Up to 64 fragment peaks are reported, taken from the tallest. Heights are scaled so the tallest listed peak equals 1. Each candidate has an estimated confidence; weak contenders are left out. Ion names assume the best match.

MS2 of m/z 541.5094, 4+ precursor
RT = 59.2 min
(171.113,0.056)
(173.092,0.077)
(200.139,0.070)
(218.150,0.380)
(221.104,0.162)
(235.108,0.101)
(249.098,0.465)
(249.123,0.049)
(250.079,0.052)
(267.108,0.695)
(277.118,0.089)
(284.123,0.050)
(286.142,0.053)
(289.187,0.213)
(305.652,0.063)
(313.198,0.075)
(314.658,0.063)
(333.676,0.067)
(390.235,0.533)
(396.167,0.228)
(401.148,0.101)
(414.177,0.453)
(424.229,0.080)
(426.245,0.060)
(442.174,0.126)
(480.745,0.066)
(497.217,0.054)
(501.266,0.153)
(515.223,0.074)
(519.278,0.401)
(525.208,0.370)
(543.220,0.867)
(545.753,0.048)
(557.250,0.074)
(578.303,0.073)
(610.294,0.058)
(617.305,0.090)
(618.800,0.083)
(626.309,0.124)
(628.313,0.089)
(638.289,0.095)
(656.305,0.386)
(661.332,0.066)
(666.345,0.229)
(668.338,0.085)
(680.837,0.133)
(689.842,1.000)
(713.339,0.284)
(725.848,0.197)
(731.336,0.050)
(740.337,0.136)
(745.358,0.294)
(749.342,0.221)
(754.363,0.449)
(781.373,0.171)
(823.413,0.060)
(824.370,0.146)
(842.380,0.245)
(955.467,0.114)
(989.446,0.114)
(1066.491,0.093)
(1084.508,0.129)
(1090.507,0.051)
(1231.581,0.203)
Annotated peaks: 218.150 = y2+ +AK; 289.187 = y3+ +A; 390.235 = y4+ +T; 519.278 = y5+ +E; 666.345 = y6+ +F; 333.676 = y6++; 781.373 = y7+ +D; 1066.491 = y10+ +PGM; 661.332 = y12++ +VR; 689.842 = y13++ +G; 754.363 = y14++ +E; 267.108 = b2+ +EH; 414.177 = b3+ +F; 543.220 = b4+ +E; 656.305 = b5+ +I; 626.309 = b11++; 749.342 = b13++ +MD; 200.139 = y2-H2O+; 501.266 = y5-H2O+; 680.837 = y13-H2O++; 745.358 = y14-H2O++; 249.098 = b2-H2O+; 396.167 = b3-H2O+; 525.208 = b4-H2O+; 638.289 = b5-H2O+; 617.305 = b11-H2O++; 740.337 = b13-H2O++; 515.223 = a4+; 628.313 = a5+; 173.092 = internal TA; 249.123 = internal FE-CO; 277.118 = internal FE; 286.142 = internal EGV; 313.198 = internal GVR; 401.148 = internal PGMD
Best candidate: EHFEIEGVRPGMDFETAAK
Probability: 99%
Mods: none
Bonds covered: 14 of 18
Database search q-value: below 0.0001
Taxon: Paracoccus denitrificans

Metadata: Sample species: Paracoccus denitrificans SD1. Recorded for this sample: material: cells. The sample was digested using trypsin. Fragmentation by HCD; spectra measured on Orbitrap Exploris 480.